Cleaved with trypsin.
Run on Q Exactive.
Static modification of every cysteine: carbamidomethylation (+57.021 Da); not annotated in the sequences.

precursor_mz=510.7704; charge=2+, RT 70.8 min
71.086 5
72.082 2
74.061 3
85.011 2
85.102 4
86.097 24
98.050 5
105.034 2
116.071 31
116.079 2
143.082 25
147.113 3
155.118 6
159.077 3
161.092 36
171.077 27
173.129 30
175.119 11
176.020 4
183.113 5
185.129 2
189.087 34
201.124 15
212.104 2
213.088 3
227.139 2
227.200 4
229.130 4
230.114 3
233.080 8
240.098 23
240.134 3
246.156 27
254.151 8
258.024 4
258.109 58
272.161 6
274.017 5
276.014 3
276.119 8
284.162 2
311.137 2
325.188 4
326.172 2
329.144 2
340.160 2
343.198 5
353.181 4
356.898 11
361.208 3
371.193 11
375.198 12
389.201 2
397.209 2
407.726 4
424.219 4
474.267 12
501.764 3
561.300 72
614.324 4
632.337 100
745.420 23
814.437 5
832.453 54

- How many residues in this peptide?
  Length: 10 residues.

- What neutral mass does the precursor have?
  M = (m/z − 1.00728) × 2 = 1019.526 Da.

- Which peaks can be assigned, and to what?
  175.119	y1
246.156	y2
375.198	y3
474.267	y4
561.300	y5
632.337	y6
745.420	y7
832.453	y8
189.087	b2
276.119	b3
389.201	b4
229.130	y2-17
614.324	y6-18
814.437	y8-18
407.726	y8-18(2+)
171.077	b2-18
258.109	b3-18
371.193	b4-18
161.092	a2
361.208	a4
501.764	precursor-18(2+)
159.077	int. AS
173.129	int. SL-28
183.113	int. SL-18
185.129	int. LA
201.124	int. SL
254.151	int. SLA-18
272.161	int. SLA
72.082	imm V
74.061	imm T
86.097	imm L/I

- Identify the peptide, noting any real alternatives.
  STSLASVEAR
Confidence: 0.99

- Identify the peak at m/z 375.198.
  m/z: 375.198 | Ion: y3 | Description: the last 3 residues (EAR), charge 1+

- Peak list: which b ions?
  b2, b3 and b4.